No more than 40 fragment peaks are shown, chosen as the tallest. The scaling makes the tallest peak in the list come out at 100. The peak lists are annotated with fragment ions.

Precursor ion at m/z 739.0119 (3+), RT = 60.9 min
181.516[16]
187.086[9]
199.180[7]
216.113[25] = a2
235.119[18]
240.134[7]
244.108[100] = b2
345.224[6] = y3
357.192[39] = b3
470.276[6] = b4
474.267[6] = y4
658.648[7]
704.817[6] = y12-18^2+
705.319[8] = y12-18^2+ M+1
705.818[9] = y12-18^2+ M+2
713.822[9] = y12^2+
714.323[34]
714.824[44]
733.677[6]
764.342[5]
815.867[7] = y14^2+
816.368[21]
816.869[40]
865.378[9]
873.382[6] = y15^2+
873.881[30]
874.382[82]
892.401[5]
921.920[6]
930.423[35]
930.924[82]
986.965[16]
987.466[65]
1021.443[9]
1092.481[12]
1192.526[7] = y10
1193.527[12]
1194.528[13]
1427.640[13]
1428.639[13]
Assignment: GWLLDGFPHTAEQC[+57.0215]EELGR
Assignment confidence: probable, 90%
Could also be: nothing close
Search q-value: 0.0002
Taxon: Chlamydomonas reinhardtii
Measured neutral mass: 2214.014 Da
Residues the ladder does not order: G1-W2, G6-F7, P8-H9, T10-E15, L17-R19

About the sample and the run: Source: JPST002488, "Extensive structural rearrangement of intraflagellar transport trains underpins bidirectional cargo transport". Origin (species): Chlamydomonas reinhardtii. Protease for the digest: trypsin. The instrument in this experiment was Orbitrap Eclipse.